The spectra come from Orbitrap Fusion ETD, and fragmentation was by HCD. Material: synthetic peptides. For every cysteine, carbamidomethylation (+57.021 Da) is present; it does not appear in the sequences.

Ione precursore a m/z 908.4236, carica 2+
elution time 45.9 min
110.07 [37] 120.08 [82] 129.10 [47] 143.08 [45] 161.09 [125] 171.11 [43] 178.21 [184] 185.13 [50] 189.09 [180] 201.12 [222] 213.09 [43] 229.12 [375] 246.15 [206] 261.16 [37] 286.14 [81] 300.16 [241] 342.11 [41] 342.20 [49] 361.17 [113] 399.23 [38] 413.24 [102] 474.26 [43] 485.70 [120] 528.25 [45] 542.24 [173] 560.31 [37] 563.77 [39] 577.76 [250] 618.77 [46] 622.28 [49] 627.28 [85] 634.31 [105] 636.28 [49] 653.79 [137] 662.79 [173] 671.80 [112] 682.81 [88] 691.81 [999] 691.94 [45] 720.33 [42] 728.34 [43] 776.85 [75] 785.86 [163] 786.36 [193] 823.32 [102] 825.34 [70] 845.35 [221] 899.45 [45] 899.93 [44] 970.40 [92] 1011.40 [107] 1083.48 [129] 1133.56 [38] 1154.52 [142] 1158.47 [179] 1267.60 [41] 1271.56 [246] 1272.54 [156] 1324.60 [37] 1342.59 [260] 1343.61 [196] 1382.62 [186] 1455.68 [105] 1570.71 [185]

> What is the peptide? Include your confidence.
STPDGTEHGEFLALDLGG
Confidence in the match: very strong, 99%

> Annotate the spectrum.
110.07  immonium H
120.08  immonium F
161.09  a2
189.09  b2
246.15  y3
286.14  b3
300.16  internal ALD
342.20  internal LDL
361.17  y4
399.23  internal LDLG
413.24  internal LALD
474.26  y5
627.28  b12-H2O^2+
636.28  b12^2+
662.79  b13-H2O^2+
671.80  b13^2+
728.34  b14^2+
776.85  b15-H2O^2+
785.86  b15^2+
786.36  b15^2+ isotope
825.34  b8
1011.40  b10
1158.47  b11
1271.56  b12
1342.59  b13
1343.61  b13 isotope
1455.68  b14
1570.71  b15

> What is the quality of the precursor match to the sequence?
The theoretical value, m/z 908.4234, yields a relative error of +0.2 ppm.

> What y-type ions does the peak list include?
y3, y4 and y5.

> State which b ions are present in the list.
b2, b3, b8, b10, b11, b12, b13, b14 and b15.